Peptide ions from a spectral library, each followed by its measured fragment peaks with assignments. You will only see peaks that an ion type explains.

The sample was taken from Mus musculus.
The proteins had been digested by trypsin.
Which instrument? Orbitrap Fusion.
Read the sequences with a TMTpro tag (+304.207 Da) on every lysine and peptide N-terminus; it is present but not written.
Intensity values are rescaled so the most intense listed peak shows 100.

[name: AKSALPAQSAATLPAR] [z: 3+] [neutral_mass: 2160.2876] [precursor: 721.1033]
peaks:
MZ 169.098 INT 13 "int(PA)"
MZ 175.119 INT 27 "y(1)"
MZ 297.157 INT 17 "int(PAQ)"
MZ 305.215 INT 20 "intact tag"
MZ 326.183 INT 34 "y(3)-NH3"
MZ 331.163 INT 7 "int(SAAT)"
MZ 343.210 INT 33 "y(3)"
MZ 348.258 INT 9 "a(1)"
MZ 376.253 INT 19 "b(1)"
MZ 404.781 INT 9 "b(2)(2+)"
MZ 448.298 INT 25 "b(3)(2+)"
MZ 455.228 INT 7 "int(PAQSA)"
MZ 456.294 INT 7 "y(4)"
MZ 483.817 INT 67 "b(4)(2+)"
MZ 526.262 INT 7 "int(PAQSAA)"
MZ 540.359 INT 63 "b(5)(2+)"
MZ 624.405 INT 11 "b(7)(2+)"
MZ 628.379 INT 15 "y(6)"
MZ 699.418 INT 14 "y(7)"
MZ 758.465 INT 12 "b(10)-H2O(2+)"
MZ 786.449 INT 33 "y(8)"
MZ 802.983 INT 9 "b(11)(2+)"
MZ 895.590 INT 8 "b(3)"
MZ 914.510 INT 20 "y(9)"
MZ 985.547 INT 19 "y(10)"
MZ 1082.600 INT 100 "y(11)"
MZ 1195.680 INT 11 "y(12)"
MZ 1266.723 INT 16 "y(13)"
MZ 1353.750 INT 22 "y(14)"
Confidence: 99%

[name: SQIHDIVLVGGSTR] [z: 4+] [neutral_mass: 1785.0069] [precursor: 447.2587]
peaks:
MZ 110.072 INT 11 "imm. H"
MZ 158.093 INT 4 "y(1)-NH3"
MZ 175.119 INT 13 "y(1)"
MZ 253.094 INT 13 "int(HD)"
MZ 385.729 INT 7 "b(4)(2+)"
MZ 443.243 INT 100 "b(5)(2+)"
MZ 477.243 INT 40 "y(5)"
MZ 499.785 INT 18 "b(6)(2+)"
MZ 520.307 INT 8 "b(2)"
MZ 576.312 INT 7 "y(6)"
MZ 633.391 INT 20 "b(3)"
Confidence: 99%

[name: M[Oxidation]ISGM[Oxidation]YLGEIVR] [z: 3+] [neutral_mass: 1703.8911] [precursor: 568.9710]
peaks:
MZ 136.076 INT 40 "imm. Y"
MZ 175.119 INT 23 "y(1)"
MZ 257.162 INT 13 "y(2)-NH3"
MZ 300.156 INT 20 "int(LGE)"
MZ 305.216 INT 14 "intact tag"
MZ 387.272 INT 17 "y(3)"
MZ 452.251 INT 53 "b(1)"
MZ 565.336 INT 17 "b(2)"
MZ 573.338 INT 100 "y(5)"
MZ 645.392 INT 12 "b(4)-CH4SO"
MZ 686.422 INT 51 "y(6)"
MZ 709.390 INT 64 "b(4)"
MZ 792.426 INT 17 "b(5)-CH4SO"
MZ 849.485 INT 45 "y(7)"
MZ 856.426 INT 20 "b(5)"
Confidence: 99%